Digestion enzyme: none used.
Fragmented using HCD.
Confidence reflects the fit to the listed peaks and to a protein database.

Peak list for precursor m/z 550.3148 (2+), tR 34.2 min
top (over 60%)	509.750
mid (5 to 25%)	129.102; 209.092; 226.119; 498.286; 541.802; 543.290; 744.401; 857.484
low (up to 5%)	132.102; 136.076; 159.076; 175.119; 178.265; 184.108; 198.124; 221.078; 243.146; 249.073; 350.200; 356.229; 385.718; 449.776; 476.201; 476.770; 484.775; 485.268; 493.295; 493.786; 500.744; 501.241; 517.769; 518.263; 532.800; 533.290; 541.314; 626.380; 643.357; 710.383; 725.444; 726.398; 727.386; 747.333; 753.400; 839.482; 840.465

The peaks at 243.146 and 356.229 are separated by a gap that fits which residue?
The separation is 113.083, consistent with leucine or isoleucine (L/I) at residue mass 113.084.

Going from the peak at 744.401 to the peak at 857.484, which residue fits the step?
Gap 113.083: leucine or isoleucine (L/I), residue mass 113.084.

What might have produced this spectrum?
NKINRVNEL
Assignment confidence: almost certain, 99%
Next best: none close

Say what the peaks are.
132.10 -> y1 | 744.40 -> y6 | 857.48 -> y7 | 493.30 -> y8^2 | 243.15 -> b2 | 356.23 -> b3 | 626.38 -> b5 | 725.44 -> b6 | 839.48 -> b7 | 484.78 -> b8^2 | 726.40 -> y6-18 | 727.39 -> y6-17 | 840.47 -> y7-17 | 226.12 -> b2-17 | 541.31 -> parent-18^2 | 541.80 -> parent-17^2

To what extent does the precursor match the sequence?
Error in ppm: +0.4 (calculated m/z 550.3146).

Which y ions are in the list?
y1, y6, y7 and y8.